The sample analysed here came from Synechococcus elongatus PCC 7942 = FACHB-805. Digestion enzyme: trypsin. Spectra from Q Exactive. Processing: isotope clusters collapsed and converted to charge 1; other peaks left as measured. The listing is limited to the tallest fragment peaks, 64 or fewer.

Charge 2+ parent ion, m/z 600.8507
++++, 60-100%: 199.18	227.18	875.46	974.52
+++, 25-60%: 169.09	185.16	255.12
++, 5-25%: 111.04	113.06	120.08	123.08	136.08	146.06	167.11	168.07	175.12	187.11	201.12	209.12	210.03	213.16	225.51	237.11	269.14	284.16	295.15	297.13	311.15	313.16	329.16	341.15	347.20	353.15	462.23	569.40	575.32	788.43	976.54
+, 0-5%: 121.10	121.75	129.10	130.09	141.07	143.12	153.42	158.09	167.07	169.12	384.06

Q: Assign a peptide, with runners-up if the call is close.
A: ILVSNVLDTAR
ID confidence: 99%

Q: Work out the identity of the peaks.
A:
199.18	a2
227.18	b2
875.46	y8
974.52	y9
185.16	internal LV-CO
347.20	y3
175.12	y1
575.32	y5
213.16	internal LV
462.23	y4
788.43	y7
187.11	internal VS
158.09	y1-NH3

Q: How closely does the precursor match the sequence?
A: Calculated m/z 600.8510 implies an error of -0.4 ppm.